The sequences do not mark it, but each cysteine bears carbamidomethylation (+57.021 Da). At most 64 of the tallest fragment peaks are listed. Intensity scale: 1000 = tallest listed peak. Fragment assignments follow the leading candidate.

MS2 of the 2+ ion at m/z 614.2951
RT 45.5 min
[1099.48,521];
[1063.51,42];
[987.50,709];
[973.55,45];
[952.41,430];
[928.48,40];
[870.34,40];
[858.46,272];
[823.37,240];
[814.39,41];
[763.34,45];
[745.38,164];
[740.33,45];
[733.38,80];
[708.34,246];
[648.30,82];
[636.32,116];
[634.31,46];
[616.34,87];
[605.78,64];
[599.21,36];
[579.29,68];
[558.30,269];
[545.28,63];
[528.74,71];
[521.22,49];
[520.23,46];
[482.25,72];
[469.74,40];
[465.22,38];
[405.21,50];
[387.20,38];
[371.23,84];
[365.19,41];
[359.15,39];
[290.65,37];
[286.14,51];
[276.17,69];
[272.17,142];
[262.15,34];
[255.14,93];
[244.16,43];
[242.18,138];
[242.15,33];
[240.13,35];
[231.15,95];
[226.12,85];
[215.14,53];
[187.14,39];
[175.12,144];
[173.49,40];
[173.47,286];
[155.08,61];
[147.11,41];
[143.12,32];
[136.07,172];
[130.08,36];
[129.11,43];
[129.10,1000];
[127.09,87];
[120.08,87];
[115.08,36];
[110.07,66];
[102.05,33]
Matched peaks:
- y1 +R, 175.12
- y2 +P, 272.17
- y4 +CI, 545.28
- y5 +Y, 708.34
- y6 +D, 823.37
- y7 +E, 952.41
- y8 +F, 1099.48
- b2 +KF, 276.17
- b3 +E, 405.21
- b4 +D, 520.23
- y2-NH3, 255.14
- b3-H2O, 387.20
- parent-NH3++, 605.78
- immonium E, 102.05
- immonium F, 120.08
- immonium R, 129.11
- immonium Y, 136.07
Best match: KFEDYCIPR
How sure: 0.99
Chemical formula: C55H82N14O16S
Monoisotopic mass: 1226.5754 Da
Matched intensity: 33%
Order not shown by the fragments: C6-I7
Probable second peptide in the scan: IKELEEALQR [z=2] - b2 242.18, b3 371.23, y5 616.34, y6 745.38, y7 858.46, y8 987.50

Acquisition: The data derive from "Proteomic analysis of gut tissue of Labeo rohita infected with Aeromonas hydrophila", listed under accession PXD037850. Material from Labeo rohita was analysed. Experimental condition: material: intestine tissue; treatment: vehicle (PBS injection); time: 48 hours post infection. The peptides result from digestion with trypsin. Run on Orbitrap Fusion, fragmented with HCD.